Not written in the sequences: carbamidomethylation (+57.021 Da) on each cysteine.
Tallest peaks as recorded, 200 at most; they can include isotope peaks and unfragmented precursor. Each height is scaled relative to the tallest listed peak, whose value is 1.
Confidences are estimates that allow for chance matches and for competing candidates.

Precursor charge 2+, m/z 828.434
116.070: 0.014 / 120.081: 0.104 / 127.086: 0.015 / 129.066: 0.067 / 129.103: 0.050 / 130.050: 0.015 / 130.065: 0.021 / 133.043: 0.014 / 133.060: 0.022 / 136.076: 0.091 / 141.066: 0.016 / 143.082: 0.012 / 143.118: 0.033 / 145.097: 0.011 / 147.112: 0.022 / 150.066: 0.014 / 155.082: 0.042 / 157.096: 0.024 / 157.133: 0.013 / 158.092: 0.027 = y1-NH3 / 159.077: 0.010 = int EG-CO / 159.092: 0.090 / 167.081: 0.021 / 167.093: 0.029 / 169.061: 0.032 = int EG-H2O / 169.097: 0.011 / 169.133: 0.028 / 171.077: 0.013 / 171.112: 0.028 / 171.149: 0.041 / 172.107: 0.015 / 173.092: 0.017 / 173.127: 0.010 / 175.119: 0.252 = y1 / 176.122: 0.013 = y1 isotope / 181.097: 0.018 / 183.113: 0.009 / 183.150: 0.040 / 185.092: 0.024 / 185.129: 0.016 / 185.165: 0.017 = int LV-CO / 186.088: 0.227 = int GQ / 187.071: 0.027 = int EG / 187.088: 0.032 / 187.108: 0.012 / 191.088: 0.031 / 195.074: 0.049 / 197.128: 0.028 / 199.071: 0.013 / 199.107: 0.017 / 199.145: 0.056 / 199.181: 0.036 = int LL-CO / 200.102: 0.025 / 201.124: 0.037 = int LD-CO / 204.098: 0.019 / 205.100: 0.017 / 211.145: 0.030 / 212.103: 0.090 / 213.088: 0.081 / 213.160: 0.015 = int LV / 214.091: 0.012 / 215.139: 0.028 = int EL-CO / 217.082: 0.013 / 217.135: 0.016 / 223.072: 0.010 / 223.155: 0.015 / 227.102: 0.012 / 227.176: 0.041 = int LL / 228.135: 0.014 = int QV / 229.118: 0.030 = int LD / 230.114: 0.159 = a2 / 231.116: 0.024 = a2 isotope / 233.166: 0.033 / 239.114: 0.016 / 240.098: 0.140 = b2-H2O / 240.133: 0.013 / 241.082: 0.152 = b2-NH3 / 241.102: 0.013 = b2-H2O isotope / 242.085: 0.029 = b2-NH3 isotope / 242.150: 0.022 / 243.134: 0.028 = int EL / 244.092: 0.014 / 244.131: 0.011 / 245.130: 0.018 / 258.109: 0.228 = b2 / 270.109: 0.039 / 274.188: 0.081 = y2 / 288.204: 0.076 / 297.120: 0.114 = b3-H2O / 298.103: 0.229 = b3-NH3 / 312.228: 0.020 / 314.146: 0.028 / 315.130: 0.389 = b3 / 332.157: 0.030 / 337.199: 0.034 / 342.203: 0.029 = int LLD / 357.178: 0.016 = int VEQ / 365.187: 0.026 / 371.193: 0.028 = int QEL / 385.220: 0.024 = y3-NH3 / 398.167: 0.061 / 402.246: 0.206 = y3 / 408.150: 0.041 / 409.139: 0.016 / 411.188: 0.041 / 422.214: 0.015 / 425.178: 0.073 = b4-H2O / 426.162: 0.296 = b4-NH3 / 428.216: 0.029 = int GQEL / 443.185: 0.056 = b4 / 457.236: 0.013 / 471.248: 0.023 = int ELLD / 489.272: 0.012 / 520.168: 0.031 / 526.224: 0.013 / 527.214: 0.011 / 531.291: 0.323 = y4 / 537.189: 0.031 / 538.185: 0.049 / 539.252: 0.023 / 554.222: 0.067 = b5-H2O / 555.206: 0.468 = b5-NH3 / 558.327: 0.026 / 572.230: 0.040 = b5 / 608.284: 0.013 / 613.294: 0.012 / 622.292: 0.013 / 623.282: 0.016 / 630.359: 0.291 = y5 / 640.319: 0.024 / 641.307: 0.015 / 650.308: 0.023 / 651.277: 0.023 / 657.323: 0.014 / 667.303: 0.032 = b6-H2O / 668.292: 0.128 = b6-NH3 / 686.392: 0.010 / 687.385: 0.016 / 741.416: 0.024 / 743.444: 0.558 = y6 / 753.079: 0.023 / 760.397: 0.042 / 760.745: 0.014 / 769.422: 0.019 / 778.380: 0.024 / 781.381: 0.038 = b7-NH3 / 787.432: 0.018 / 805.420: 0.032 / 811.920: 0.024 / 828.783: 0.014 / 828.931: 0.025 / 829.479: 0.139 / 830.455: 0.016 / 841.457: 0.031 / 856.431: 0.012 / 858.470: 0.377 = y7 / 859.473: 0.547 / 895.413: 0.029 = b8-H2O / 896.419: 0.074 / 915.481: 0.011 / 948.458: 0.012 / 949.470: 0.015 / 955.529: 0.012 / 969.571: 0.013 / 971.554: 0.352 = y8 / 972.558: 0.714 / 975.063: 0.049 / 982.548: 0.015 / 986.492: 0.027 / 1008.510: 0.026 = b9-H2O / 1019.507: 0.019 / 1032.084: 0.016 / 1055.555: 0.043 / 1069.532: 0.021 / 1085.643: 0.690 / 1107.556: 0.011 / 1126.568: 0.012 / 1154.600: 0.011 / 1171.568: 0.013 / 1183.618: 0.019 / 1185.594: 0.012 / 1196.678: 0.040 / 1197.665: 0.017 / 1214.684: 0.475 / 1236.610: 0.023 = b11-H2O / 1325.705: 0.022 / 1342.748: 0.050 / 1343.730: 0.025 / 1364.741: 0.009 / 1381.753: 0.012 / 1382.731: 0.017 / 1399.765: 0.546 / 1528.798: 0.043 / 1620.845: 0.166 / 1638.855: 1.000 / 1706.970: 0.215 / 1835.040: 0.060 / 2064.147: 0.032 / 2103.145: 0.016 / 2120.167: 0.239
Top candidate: QEGQELLDLVEQVR (prob. 99%)
Calculated monoisotopic mass: 1654.8526 Da
Explained intensity: 42%
Backbone bonds with an ion: 12 of 13
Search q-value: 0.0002
From protein: Phosphoenolpyruvate carboxylase (ppc, A0ABY3Z4W4)
Taxon: Streptomyces rimosus
Observed mass: 1654.853 Da

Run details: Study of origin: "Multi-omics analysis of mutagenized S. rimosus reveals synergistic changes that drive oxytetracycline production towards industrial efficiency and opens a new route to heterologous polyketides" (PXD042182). The sample under study is from Streptomyces rimosus subsp. rimosus. Sample details: material: cells. Digested with trypsin. The mass spectrometer used for acquisition was Q Exactive HF. Peaks come from MaxQuant's processed lists, in which most multiply charged fragments are given as 1+.